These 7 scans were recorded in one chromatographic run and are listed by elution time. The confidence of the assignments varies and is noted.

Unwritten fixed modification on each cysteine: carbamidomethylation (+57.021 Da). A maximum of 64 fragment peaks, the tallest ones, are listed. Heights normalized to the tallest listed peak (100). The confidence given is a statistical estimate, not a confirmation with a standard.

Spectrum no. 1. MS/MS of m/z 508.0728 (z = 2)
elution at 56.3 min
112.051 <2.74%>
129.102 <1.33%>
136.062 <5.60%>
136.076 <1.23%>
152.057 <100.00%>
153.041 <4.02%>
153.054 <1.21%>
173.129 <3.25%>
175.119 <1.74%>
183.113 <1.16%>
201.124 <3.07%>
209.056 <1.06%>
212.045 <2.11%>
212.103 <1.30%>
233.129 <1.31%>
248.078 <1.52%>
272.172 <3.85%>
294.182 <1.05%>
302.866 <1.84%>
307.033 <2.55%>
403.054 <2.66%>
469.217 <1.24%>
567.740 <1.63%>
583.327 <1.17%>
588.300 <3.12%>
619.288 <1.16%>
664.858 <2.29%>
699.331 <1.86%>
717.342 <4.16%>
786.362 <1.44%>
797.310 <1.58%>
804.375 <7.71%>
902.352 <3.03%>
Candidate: unknown

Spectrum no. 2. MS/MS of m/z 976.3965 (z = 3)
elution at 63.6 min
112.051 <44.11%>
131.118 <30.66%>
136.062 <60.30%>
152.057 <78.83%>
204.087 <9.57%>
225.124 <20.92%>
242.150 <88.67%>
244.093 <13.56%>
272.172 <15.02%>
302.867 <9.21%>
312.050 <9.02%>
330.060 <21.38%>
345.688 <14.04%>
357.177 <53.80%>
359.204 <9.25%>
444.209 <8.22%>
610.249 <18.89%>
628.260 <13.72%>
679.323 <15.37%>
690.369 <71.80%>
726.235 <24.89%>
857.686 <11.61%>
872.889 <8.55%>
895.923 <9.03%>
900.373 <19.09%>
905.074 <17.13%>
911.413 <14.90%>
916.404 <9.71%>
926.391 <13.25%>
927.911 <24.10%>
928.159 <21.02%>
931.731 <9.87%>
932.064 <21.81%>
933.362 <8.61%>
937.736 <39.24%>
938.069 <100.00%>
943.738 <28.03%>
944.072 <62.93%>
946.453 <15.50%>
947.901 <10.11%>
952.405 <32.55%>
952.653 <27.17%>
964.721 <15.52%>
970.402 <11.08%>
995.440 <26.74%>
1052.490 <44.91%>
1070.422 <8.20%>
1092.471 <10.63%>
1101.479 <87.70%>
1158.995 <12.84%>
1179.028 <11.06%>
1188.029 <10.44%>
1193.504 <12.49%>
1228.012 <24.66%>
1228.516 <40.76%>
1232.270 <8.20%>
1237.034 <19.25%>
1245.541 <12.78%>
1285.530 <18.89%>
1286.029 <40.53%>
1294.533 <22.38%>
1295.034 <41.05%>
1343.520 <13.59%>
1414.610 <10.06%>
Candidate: LQDSS[Phospho]DPDTGSEEEGSSRLS[Phospho]PPHSPR, 65% or LQDSS[Phospho]DPDTGSEEEGSS[Phospho]RLSPPHSPR, 15% or LQDSS[Phospho]DPDTGSEEEGS[Phospho]SRLSPPHSPR, 15%
Too few site-determining ions to place the modification firmly.
Taxon: Homo sapiens
Fragment annotation (first sequence): 225.124 b2-NH3, 242.150 b2, 244.093 internal-QD, 272.172 y2, 345.688 y6^2, 357.177 b3, 359.204 y3, 444.209 b4, 628.260 b6-H3PO4, 679.323 y12^2, 690.369 y6, 726.235 b6, 872.889 y15^2, 895.923 y17-H3PO4^2, 916.404 y16^2, 943.738 precursor-H3PO4^3, 944.072 precursor-H3PO4^3 13C, 946.453 y18-H3PO4^2, 970.402 precursor-H2O^3, 995.440 y18^2, 1052.490 y20-H3PO4^2, 1070.422 b20-H3PO4^2, 1092.471 y20-H2O^2, 1101.479 y20^2, 1158.995 y21^2, 1193.504 y22-H3PO4^2, 1294.533 y24-H3PO4^2, 1295.034 y24-H3PO4^2 13C, 1343.520 y24^2

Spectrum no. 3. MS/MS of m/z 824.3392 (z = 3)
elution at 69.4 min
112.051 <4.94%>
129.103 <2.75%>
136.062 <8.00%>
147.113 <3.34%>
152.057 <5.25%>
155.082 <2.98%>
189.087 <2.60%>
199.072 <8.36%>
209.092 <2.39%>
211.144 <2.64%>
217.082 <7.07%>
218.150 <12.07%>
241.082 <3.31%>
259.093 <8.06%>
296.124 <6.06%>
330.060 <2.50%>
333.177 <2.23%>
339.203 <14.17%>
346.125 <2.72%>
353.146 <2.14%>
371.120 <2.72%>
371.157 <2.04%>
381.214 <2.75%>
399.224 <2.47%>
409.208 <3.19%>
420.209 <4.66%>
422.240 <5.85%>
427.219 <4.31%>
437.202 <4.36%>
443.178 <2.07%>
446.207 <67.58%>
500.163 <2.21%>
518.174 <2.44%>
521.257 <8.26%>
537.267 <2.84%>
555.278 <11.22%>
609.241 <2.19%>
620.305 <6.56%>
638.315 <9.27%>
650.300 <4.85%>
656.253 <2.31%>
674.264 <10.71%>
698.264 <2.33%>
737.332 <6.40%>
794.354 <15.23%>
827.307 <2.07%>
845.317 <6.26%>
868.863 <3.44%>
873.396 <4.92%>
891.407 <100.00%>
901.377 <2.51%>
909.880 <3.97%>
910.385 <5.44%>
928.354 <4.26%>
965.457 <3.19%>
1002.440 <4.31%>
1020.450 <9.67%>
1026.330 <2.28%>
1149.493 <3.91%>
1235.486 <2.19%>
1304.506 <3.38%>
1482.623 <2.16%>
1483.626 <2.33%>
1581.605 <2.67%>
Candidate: ESPLQT[Phospho]PTEDGSEEPGSETSDAK, 85% or ESPLQTPT[Phospho]EDGSEEPGSETSDAK, 10%
Too few site-determining ions to place the modification firmly.
PTMs: phosphorylation on T6
Precursor mass error: +2.0 ppm
Bond coverage: 15 of 22
Taxon: Homo sapiens
Fragment annotation (first sequence): 129.103 y1-H2O, 147.113 y1, 155.082 internal-PG, 189.087 a2, 199.072 b2-H2O, 211.144 internal-PL, 217.082 b2, 218.150 y2, 241.082 internal-EE-H2O, 259.093 internal-EE, 296.124 b3-H2O, 333.177 y3, 339.203 internal-PLQ, 346.125 internal-TED, 371.157 internal-EPGS, 399.224 a4, 409.208 b4-H2O, 420.209 y4, 427.219 b4, 437.202 y9-H2O^2, 443.178 internal-PTED, 446.207 y9^2, 521.257 y5, 537.267 b5-H2O, 555.278 b5, 638.315 b6-H3PO4, 650.300 y6, 737.332 y7, 794.354 y8, 873.396 y9-H2O, 891.407 y9, 909.880 y18-H3PO4^2, 910.385 y18-H3PO4^2 13C, 965.457 b9-H3PO4, 1002.440 y10-H2O, 1020.450 y10, 1149.493 y11, 1235.486 b11, 1304.506 b12-H2O, 1482.623 b14-H3PO4, 1483.626 b14-H3PO4 13C

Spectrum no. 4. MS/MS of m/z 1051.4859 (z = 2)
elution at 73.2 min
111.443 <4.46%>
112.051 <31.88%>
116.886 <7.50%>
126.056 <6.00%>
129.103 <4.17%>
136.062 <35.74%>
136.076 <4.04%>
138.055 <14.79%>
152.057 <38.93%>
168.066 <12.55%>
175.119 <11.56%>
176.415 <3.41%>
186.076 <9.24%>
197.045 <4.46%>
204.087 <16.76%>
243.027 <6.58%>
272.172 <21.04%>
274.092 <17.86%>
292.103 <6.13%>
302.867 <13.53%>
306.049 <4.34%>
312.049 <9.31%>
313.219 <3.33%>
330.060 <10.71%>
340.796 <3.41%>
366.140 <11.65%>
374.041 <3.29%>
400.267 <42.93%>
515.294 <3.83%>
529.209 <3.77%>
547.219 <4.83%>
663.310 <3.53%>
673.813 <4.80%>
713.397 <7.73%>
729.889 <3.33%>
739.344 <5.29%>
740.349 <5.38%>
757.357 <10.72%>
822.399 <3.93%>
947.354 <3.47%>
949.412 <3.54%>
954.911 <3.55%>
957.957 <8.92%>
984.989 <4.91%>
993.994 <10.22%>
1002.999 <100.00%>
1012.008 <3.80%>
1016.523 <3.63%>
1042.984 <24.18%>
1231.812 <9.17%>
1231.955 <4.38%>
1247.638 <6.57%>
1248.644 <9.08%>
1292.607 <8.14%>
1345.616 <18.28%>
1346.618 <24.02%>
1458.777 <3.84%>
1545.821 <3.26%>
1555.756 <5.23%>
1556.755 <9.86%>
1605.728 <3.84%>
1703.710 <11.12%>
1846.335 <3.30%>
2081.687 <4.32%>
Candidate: MGPSSSPIPSPSPS[Phospho]PTDPKR, 60% or MGPSSSPIPSPS[Phospho]PSPTDPKR, 20% or MGPSSSPIPS[Phospho]PSPSPTDPKR, 10%
Too few site-determining ions to place the modification firmly.
Taxon: Homo sapiens
Fragment annotation (first sequence): 175.119 y1, 400.267 y3, 515.294 y4, 529.209 b6-H2O, 547.219 b6, 713.397 y6, 739.344 b8-H2O, 757.357 b8, 1247.638 y12-H3PO4, 1248.644 y12-H3PO4 13C, 1345.616 y12, 1346.618 y12 13C, 1555.756 y14

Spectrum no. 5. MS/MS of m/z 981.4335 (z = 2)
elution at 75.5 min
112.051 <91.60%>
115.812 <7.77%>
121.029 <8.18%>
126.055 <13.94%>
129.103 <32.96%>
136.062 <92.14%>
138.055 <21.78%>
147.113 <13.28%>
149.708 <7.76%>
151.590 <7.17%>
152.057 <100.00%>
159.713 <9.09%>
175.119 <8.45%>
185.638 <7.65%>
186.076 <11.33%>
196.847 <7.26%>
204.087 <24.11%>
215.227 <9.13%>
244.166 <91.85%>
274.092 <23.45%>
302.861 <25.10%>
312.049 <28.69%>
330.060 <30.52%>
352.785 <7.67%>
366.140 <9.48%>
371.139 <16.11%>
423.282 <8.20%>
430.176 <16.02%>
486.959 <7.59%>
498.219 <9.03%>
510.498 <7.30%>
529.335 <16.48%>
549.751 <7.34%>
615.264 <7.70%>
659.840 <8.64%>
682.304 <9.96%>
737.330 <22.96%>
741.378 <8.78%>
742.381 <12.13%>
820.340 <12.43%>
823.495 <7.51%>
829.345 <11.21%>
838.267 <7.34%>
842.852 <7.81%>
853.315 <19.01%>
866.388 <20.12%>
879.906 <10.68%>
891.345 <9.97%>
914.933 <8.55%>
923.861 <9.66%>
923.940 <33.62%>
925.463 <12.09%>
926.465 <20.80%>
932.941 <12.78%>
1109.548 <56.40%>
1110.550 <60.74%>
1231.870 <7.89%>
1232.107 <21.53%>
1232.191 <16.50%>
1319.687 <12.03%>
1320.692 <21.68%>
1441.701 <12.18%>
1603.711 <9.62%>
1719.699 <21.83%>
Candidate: M[Oxidation]GPSSS[Phospho]PIPSPSPSPTDPK, 60% or M[Oxidation]GPS[Phospho]SSPIPSPSPSPTDPK, 15% or M[Oxidation]GPSS[Phospho]SPIPSPSPSPTDPK, 10%
Too few site-determining ions to place the modification firmly.
Taxon: Homo sapiens
Fragment annotation (first sequence): 129.103 y1-H2O, 147.113 y1, 244.166 y2, 371.139 b4-H2O, 741.378 y7, 853.315 b8, 925.463 y9, 1109.548 y11, 1110.550 y11 13C, 1319.687 y13

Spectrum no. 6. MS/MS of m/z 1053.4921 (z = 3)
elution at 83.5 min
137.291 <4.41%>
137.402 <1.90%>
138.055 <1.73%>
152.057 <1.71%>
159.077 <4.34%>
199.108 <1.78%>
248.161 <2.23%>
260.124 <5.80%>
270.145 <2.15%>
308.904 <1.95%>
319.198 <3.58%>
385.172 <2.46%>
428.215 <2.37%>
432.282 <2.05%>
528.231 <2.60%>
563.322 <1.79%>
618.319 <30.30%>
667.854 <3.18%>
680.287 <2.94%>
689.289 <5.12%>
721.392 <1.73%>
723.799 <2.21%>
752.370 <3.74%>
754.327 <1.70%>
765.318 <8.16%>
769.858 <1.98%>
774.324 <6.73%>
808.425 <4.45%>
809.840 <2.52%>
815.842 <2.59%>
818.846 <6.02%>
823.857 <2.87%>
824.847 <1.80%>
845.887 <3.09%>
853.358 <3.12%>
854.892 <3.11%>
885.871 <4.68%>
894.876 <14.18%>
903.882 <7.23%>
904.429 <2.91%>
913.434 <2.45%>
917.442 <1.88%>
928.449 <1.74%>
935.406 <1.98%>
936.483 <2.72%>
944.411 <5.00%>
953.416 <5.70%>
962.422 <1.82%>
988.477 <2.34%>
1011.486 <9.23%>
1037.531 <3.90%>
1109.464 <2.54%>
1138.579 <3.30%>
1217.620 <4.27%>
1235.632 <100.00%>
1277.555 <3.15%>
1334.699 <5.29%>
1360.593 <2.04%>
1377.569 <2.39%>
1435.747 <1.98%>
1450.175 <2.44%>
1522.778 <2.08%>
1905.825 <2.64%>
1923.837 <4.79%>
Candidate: SATPATDGRAT[Phospho]PATEESTVPTTQSSAMLATK, 95%
PTMs: phosphorylation on T11
Precursor mass error: +1.9 ppm
Bond coverage: 20 of 30
Taxon: Homo sapiens
Fragment annotation: 159.077 b2, 199.108 internal-TP, 248.161 y2, 260.124 b3, 270.145 internal-ATP, 319.198 y3, 385.172 internal-PATD, 428.215 b5, 432.282 y4, 528.231 internal-PATEE, 563.322 y5, 618.319 y12^2, 667.854 y13^2, 721.392 y7, 754.327 b15^2, 769.858 b16-H3PO4^2, 808.425 y8, 809.840 b16-H2O^2, 818.846 b16^2, 853.358 b17-H2O^2, 903.882 b18-H2O^2, 913.434 b19-H3PO4^2, 928.449 b10, 936.483 y9, 953.416 b19-H2O^2, 962.422 b19^2, 1011.486 b11-H3PO4, 1037.531 y10, 1109.464 b11, 1138.579 y11, 1217.620 y12-H2O, 1235.632 y12, 1277.555 b13, 1334.699 y13, 1360.593 b14-H2O, 1435.747 y14, 1450.175 y28^2, 1522.778 y15, 1905.825 b19-H2O, 1923.837 b19

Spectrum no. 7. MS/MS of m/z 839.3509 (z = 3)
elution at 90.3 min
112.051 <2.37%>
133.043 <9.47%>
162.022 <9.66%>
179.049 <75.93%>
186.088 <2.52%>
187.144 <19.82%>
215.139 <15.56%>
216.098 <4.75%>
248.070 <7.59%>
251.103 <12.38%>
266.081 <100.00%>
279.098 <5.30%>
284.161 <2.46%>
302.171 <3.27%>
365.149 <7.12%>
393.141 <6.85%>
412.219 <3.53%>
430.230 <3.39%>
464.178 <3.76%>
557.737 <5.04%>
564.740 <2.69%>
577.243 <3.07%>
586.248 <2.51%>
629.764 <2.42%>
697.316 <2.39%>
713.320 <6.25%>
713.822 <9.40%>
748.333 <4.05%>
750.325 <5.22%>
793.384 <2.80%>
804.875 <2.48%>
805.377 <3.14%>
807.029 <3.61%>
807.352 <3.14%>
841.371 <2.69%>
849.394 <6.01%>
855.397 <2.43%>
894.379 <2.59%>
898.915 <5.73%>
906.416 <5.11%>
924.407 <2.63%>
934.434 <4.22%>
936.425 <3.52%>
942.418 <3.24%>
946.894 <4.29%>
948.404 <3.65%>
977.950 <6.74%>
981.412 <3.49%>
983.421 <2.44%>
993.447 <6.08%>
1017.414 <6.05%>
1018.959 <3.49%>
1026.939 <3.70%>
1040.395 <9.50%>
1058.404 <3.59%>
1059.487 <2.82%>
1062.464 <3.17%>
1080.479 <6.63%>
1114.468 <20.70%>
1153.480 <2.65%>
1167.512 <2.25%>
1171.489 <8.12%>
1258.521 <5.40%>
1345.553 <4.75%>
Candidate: TLSQSS[Phospho]ESGTLSSGPPGHTMEVSC, 35% or TLSQSSES[Phospho]GTLSSGPPGHTMEVSC, 30% or TLSQS[Phospho]SESGTLSSGPPGHTMEVSC, 30%
Too few site-determining ions to place the modification firmly.
Taxon: Homo sapiens
Fragment annotation (first sequence): 133.043 immonium C(cam), 179.049 y1, 187.144 a2, 215.139 b2, 216.098 internal-SQ, 248.070 y2-H2O, 266.081 y2, 284.161 b3-H2O, 302.171 b3, 365.149 y3, 412.219 b4-H2O, 430.230 b4, 557.737 y10^2, 577.243 y11-H2O^2, 586.248 y11^2, 629.764 y12^2, 1017.414 y9, 1040.395 b10-H2O, 1058.404 b10, 1114.468 y10, 1153.480 b11-H2O, 1171.489 b11, 1258.521 b12, 1345.553 b13

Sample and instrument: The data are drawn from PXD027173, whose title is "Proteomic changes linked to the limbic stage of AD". Species of origin: Homo sapiens. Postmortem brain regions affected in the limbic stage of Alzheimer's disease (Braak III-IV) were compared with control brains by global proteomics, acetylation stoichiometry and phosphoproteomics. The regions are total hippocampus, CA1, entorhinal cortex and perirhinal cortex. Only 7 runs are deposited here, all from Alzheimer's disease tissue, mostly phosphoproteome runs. Experimental condition: material: brain tissue, entorhinal cortex; clinical group: Alzheimer's disease (Braak stage III-IV); extract: Fe(III)-IMAC phosphopeptide enrichment. The protease used was trypsin. The instrument in this experiment was Q Exactive HF; ions were fragmented by HCD.